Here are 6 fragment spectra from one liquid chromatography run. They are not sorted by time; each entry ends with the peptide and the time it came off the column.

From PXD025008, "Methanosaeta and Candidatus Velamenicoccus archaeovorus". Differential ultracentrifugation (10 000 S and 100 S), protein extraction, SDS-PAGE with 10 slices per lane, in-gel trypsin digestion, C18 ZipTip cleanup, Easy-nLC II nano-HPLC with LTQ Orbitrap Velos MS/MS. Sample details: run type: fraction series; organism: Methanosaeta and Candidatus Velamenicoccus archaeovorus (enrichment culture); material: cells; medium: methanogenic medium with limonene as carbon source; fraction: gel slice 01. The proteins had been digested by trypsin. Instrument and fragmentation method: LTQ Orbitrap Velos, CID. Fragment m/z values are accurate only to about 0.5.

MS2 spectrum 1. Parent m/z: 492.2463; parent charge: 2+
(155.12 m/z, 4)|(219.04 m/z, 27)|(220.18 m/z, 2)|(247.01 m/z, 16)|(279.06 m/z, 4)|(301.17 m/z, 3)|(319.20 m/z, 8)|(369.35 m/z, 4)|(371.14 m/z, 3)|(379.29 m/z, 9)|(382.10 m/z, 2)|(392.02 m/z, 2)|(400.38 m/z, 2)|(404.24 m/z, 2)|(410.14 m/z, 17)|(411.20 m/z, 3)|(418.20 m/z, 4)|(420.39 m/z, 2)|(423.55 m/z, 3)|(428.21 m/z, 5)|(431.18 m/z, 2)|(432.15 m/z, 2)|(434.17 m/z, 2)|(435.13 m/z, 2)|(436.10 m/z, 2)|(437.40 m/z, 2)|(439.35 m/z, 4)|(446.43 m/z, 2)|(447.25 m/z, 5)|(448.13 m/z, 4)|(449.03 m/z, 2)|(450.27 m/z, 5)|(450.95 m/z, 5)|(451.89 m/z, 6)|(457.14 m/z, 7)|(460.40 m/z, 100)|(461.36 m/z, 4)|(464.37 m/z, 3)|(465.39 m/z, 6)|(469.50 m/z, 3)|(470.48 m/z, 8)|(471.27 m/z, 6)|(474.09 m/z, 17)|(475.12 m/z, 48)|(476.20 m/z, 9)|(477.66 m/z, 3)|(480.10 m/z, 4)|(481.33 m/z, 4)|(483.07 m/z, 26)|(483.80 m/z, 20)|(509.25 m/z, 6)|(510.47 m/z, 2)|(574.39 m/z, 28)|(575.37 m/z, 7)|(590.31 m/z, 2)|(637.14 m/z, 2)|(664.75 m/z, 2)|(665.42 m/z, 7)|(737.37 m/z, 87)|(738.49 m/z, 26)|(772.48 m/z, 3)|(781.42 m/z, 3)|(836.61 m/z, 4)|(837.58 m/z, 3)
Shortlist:
- M(ox)VYVGVGDK (prob. 0.99)
Fragment matches: 219.04 is a2+ | 247.01 is b2+ | 301.17 is y3-H2O+ | 319.20 is y3+ | 382.10 is a3+ | 410.14 is b3+ | 411.20 is b3+ 13C | 418.20 is y4+ | 475.12 is y5+ | 476.20 is y5+ 13C | 483.07 is precursor-H2O++ | 509.25 is b4+ | 574.39 is y6+ | 575.37 is y6+ 13C | 665.42 is b6+ | 737.37 is y7+ | 738.49 is y7+ 13C
Elution time: 23.3 minutes

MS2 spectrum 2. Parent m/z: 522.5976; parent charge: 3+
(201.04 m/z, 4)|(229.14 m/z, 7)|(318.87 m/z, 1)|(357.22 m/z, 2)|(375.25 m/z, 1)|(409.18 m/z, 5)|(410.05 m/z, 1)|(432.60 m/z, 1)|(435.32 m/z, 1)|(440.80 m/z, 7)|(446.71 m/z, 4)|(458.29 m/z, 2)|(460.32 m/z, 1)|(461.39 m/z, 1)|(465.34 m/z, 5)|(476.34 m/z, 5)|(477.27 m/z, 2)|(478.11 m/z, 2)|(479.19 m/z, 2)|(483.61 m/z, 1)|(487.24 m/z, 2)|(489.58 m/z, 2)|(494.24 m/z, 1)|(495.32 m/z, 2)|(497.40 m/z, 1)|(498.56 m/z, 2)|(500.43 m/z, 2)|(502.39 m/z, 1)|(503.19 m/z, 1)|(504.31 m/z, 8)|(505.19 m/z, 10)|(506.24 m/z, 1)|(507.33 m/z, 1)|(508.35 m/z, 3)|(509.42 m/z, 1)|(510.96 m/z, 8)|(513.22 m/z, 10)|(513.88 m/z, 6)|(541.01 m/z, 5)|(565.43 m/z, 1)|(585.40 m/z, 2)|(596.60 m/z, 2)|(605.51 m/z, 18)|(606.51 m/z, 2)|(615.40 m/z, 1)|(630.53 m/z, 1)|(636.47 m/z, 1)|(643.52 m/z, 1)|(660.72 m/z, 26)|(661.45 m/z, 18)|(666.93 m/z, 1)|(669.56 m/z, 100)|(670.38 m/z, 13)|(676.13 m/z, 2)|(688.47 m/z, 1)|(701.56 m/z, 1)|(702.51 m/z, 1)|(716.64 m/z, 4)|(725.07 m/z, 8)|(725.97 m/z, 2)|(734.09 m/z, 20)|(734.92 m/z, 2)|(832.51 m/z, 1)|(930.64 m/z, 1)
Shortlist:
- VEQEESLDKVFSR (prob. 0.99)
Fragment matches: 201.04 is a2+ | 229.14 is b2+ | 357.22 is b3+ | 409.18 is y3+ | 410.05 is y3+ 13C | 446.71 is y11+++ | 476.34 is y8++ | 508.35 is y4+ | 509.42 is y4+ 13C | 541.01 is y9++ | 605.51 is y10++ | 660.72 is y11-H2O++ or y11-NH3++ | 669.56 is y11++ | 725.07 is y12-H2O++ | 734.09 is y12++
Elution time: 42.0 minutes

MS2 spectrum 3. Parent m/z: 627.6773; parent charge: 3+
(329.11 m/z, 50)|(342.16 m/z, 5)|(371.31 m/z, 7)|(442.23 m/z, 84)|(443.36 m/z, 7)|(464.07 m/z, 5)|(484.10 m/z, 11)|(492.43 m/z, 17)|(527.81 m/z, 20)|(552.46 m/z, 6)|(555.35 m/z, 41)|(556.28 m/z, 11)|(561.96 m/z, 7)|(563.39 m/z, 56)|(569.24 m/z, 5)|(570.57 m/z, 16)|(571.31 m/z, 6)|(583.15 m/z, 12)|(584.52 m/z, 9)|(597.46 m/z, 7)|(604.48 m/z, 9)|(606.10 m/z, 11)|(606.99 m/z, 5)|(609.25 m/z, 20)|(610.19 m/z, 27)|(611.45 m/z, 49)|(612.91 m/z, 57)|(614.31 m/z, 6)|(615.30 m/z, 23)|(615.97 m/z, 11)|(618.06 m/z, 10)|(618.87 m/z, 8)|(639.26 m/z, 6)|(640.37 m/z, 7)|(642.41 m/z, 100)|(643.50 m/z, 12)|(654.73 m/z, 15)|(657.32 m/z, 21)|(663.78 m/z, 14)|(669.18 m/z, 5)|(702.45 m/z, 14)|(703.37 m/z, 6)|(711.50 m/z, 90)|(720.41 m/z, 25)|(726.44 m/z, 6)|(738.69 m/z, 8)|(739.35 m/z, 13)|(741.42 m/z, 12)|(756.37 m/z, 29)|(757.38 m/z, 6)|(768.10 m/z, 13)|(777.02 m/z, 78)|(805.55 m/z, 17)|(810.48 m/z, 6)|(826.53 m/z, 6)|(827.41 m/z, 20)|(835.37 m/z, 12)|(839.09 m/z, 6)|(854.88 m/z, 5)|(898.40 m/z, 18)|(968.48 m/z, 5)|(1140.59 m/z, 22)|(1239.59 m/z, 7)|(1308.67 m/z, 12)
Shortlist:
- GDVGTNLVAAGGQVSILPGR (prob. 0.99)
Fragment matches: 329.11 is b4+ or y3+ | 371.31 is y7++ | 442.23 is y4+ | 443.36 is y4+ 13C | 492.43 is y10++ | 527.81 is y11++ | 555.35 is y5+ | 556.28 is y5+ 13C | 561.96 is b13-H2O++ | 563.39 is y12++ | 611.45 is b14-H2O++ | 612.91 is y13++ | 639.26 is b7-H2O+ | 640.37 is b7-NH3+ | 642.41 is y6+ | 643.50 is y6+ 13C | 654.73 is b15-H2O++ | 657.32 is b7+ | 663.78 is b15++ | 711.50 is b16-H2O++ | 720.41 is b16++ | 726.44 is y15++ | 739.35 is b8-NH3+ | 741.42 is y7+ | 756.37 is b8+ | 757.38 is b8+ 13C | 768.10 is b17-H2O++ or y16-H2O++ | 777.02 is b17++ or y16++ | 805.55 is y17++ | 810.48 is b9-NH3+ | 827.41 is b9+ | 854.88 is y18++ | 898.40 is b10+ | 1140.59 is b13+ | 1239.59 is b14+ | 1308.67 is b15-H2O+
Elution time: 56.9 minutes

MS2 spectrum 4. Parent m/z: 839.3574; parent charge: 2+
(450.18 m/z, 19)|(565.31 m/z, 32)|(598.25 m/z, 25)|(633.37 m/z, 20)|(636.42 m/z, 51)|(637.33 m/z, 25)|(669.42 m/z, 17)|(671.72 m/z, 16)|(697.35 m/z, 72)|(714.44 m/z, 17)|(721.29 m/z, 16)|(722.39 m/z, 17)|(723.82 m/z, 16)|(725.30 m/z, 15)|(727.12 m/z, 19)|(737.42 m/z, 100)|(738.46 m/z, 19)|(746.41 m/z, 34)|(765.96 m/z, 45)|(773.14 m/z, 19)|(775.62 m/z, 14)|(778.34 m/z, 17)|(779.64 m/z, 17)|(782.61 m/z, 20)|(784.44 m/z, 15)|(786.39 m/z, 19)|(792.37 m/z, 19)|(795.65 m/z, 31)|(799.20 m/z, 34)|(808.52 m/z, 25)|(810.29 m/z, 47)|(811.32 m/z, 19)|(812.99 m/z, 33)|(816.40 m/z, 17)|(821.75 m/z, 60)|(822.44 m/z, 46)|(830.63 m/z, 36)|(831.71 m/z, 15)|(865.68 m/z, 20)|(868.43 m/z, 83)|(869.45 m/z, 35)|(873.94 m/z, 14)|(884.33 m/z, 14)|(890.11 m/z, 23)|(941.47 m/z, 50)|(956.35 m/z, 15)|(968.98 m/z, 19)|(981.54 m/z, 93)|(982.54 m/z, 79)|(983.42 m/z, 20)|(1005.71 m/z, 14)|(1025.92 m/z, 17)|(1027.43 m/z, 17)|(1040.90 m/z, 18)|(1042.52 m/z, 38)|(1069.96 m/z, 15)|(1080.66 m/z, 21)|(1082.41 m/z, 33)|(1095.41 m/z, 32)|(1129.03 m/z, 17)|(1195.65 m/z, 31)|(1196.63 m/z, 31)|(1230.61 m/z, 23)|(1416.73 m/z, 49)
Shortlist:
- DM(ox)GYDVLMTADSTSR (prob. 0.99)
Fragment matches: 450.18 is y4+ | 565.31 is y5+ | 598.25 is b5+ | 636.42 is y6+ | 637.33 is y6+ 13C | 669.42 is a6+ | 697.35 is b6+ | 737.42 is y7+ | 738.46 is y7+ 13C | 792.37 is b7-H2O+ | 810.29 is b7+ | 811.32 is b7+ 13C | 830.63 is precursor-H2O++ | 868.43 is y8+ | 869.45 is y8+ 13C | 941.47 is b8+ | 981.54 is y9+ | 1042.52 is b9+ | 1080.66 is y10+ | 1195.65 is y11+ | 1416.73 is b13+
Elution time: 49.8 minutes

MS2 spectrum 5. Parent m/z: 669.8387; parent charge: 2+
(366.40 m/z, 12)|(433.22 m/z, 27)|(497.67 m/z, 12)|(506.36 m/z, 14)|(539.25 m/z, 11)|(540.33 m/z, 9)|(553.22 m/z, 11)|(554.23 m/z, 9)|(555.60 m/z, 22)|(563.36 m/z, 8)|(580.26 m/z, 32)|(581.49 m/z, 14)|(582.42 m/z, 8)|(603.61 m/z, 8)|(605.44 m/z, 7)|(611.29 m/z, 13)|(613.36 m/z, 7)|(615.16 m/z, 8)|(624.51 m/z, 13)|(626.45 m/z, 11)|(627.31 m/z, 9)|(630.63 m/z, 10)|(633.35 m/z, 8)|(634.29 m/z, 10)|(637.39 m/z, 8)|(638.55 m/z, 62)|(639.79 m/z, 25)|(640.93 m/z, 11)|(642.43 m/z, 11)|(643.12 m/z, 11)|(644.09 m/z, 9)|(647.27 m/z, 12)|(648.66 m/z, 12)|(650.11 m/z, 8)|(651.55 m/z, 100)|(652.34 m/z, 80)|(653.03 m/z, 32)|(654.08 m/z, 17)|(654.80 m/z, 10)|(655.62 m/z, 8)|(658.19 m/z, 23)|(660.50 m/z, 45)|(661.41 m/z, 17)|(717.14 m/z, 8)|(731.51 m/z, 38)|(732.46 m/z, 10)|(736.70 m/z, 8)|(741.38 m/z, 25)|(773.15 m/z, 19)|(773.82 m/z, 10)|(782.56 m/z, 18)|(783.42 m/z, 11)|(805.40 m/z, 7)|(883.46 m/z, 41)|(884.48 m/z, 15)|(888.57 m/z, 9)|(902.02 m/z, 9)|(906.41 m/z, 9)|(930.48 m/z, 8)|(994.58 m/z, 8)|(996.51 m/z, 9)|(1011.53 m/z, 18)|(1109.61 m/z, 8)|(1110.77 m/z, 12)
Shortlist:
- EVVQTMAFSAQK (prob. 0.99)
Fragment matches: 433.22 is y4+ | 506.36 is y9++ | 539.25 is b5-H2O+ | 563.36 is y5-NH3+ | 580.26 is y5+ | 605.44 is y11++ | 633.35 is y6-H2O+ | 651.55 is y6+ | 660.50 is precursor-H2O++ | 741.38 is b7-H2O+ | 782.56 is y7+ | 783.42 is y7+ 13C | 883.46 is y8+ | 884.48 is y8+ 13C | 906.41 is b8+ | 994.58 is y9-NH3+ | 1011.53 is y9+ | 1110.77 is y10+
Elution time: 36.2 minutes

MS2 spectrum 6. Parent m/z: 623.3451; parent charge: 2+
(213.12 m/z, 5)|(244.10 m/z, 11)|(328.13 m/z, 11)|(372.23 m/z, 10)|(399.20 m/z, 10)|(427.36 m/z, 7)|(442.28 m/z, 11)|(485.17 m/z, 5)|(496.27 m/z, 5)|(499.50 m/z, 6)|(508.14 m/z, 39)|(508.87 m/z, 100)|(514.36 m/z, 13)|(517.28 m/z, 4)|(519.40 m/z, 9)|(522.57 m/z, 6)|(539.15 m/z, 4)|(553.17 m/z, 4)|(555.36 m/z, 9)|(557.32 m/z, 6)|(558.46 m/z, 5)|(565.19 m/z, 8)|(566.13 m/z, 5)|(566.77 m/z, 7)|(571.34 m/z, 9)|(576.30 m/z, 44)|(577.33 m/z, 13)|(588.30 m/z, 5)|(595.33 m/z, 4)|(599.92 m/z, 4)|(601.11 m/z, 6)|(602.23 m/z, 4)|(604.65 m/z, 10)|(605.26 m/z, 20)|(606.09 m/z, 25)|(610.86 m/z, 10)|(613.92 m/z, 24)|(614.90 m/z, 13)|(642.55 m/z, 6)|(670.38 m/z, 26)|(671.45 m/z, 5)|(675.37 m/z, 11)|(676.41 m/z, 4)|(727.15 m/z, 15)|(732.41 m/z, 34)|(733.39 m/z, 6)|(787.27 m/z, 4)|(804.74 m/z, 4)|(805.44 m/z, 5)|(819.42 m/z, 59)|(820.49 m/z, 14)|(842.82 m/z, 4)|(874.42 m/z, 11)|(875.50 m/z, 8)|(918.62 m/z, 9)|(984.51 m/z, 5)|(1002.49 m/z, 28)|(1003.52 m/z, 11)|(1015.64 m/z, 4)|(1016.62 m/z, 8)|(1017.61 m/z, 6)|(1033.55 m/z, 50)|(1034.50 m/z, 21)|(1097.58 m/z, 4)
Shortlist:
- IVDVSGVGFQPK (prob. 0.99)
Fragment matches: 213.12 is b2+ | 244.10 is y2+ | 328.13 is b3+ | 372.23 is y3+ | 399.20 is a4+ | 427.36 is b4+ | 496.27 is b5-H2O+ | 514.36 is b5+ | 517.28 is y10++ | 519.40 is y4+ | 566.77 is y11++ | 571.34 is b6+ | 576.30 is y5+ | 577.33 is y5+ 13C | 670.38 is b7+ | 671.45 is b7+ 13C | 675.37 is y6+ | 676.41 is y6+ 13C | 732.41 is y7+ | 733.39 is y7+ 13C | 819.42 is y8+ | 820.49 is y8+ 13C | 874.42 is b9+ | 875.50 is b9+ 13C | 918.62 is y9+ | 984.51 is b10-H2O+ | 1002.49 is b10+ | 1003.52 is b10+ 13C | 1015.64 is y10-H2O+ | 1033.55 is y10+ | 1034.50 is y10+ 13C
Elution time: 42.6 minutes